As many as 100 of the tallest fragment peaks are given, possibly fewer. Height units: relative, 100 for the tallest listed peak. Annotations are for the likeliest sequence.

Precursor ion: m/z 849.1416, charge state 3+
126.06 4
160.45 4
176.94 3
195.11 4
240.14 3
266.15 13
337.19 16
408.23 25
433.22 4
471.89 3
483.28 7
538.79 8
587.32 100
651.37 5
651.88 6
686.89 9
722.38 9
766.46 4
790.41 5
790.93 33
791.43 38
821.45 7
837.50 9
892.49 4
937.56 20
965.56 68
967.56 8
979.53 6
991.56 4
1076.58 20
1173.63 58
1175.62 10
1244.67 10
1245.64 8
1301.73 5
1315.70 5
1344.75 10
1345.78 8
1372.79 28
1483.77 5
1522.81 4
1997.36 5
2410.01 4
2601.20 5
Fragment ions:
internal PP 195.11
b3+ 240.14
internal PAP 266.15
internal PPAA 337.19
internal PPAAA 408.23
b10++ 483.28
y12++ 538.79
y13++ 587.32
b14++ 651.37
b15++ 686.89
y8+ 722.38
b8+ 766.46
y18++ 790.93
y18++ isotope 791.43
y9+ 821.45
b9+ 837.50
y10+ 892.49
a10+ 937.56
b10+ 965.56
y11+ 979.53
y12+ 1076.58
y13+ 1173.63
y14+ 1244.67
b14+ 1301.73
y15+ 1315.70
b15+ 1372.79
y17+ 1483.77
Match: AAPR[Label:13C(6)]PAPVAQPPAAAPPSAVGSSAAAPR[Label:13C(6)] (prob. 90%)
Intensity explained: 85% | Cleavages seen: 13 of 27 | Observed mass: 2544.403 Da | Residues the ladder does not order: A1-P3, R4-V8, P12-A13, G21-R28

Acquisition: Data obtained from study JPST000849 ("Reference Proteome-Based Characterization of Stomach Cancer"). Derived from Homo sapiens. Conditions of this sample: strain: SNU-1; material: cells; health: stomach cancer; fraction: fraction 7. The digestion used trypsin. Which instrument and fragmentation? Q Exactive and HCD.